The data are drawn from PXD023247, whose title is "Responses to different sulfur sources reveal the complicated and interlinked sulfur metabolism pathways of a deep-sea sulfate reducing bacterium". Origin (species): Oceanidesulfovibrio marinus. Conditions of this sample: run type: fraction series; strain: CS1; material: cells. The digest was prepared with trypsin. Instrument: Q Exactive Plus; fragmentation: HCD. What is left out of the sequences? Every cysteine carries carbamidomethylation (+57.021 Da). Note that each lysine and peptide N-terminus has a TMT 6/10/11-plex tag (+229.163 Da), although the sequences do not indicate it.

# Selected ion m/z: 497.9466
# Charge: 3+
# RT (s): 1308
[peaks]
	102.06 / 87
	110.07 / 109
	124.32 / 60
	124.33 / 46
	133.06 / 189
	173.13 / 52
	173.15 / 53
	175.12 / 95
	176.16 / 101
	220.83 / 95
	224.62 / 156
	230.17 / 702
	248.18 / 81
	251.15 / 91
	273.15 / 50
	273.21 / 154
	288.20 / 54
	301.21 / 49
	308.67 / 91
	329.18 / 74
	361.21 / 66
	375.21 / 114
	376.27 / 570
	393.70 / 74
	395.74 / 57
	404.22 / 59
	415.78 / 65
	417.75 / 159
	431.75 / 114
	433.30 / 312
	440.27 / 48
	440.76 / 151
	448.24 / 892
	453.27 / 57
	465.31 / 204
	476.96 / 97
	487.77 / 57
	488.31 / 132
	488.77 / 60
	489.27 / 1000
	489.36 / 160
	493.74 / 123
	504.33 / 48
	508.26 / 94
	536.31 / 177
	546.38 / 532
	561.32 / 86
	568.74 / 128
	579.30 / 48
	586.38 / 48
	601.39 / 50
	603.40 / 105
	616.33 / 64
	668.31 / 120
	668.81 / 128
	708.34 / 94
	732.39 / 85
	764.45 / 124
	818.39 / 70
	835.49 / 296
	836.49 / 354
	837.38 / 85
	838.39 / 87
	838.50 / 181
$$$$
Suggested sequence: AM[Oxidation]PASDANLK
Match confidence: high
PTMs: oxidation on M2 | Molecular formula: C58[13C]8H112N14[15N]2O20S | Mass error: +0.7 ppm | Cleavages seen: 7 of 9 | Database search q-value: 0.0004 | Source protein: Large ribosomal subunit protein bL9 (rplI, A0ABX6NK14) | Residues: 36-45 | Precursor neutral mass: 1490.818 Da
Fragment ions:
230.17 cleaved tag
273.21 a1
301.21 b1
376.27 y1
448.24 b2
489.36 y2
586.38 y3-NH3
603.40 y3
616.33 b4
818.39 b6